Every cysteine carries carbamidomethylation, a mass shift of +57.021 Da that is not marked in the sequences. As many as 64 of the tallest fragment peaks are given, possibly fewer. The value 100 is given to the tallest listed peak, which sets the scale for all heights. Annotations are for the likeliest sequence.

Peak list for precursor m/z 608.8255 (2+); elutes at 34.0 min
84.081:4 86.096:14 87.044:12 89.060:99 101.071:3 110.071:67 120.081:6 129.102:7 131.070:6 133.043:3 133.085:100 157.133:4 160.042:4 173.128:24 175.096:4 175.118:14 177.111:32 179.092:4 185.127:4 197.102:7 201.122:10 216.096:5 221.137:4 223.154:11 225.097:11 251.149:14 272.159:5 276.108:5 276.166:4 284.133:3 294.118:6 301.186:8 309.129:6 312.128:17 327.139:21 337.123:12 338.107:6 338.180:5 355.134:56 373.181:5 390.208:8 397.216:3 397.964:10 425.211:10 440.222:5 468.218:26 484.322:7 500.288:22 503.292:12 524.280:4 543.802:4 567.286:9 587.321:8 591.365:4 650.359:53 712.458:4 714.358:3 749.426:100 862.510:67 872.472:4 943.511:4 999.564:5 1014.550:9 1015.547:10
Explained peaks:
| m/z | ion |
|---|---|
| 175.118 | y1+ +R |
| 276.166 | y2+ +T |
| 390.208 | y3+ +N |
| 503.292 | y4+ +I |
| 650.359 | y5+ +F |
| 749.426 | y6+ +V |
| 862.510 | y7+ +L |
| 999.564 | y8+ +H |
| 500.288 | y8++ |
| 543.802 | y9++ +S |
| 355.134 | b3+ +[Carbamyl]-SSH |
| 468.218 | b4+ +L |
| 567.286 | b5+ +V |
| 714.358 | b6+ +F |
| 373.181 | y3-NH3+ |
| 337.123 | b3-H2O+ |
| 327.139 | a3+ |
| 440.222 | a4+ |
| 197.102 | SH-CO internal |
| 216.096 | NT internal |
| 223.154 | HL-CO internal |
| 225.097 | SH internal |
| 251.149 | HL internal |
| 338.180 | SHL internal |
| 86.096 | L/I immonium |
| 110.071 | H immonium |
| 120.081 | F immonium |
Assignment: [Carbamyl]-SSHLVFINTR
Certainty: high, 85%
Could also be: n/a
Molecular formula: C53H85N17O16
Monoisotopic mass: 1215.6360 Da
Explained intensity: 55%
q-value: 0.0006
From protein: Collectin-12 (COLEC12, Q5KU26)
Protein positions: 639-648
Protein's organism: Homo sapiens
Measured neutral mass: 1215.636 Da
Order taken from the database: none

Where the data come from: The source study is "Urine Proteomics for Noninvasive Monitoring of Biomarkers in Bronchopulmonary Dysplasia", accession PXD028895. Species of origin: Homo sapiens. Recorded for this sample: material: urine; time: within 72 hours of birth; extract: MStern Blotting tryptic digest. Digested with trypsin. MS/MS on Q Exactive, fragmentation by HCD.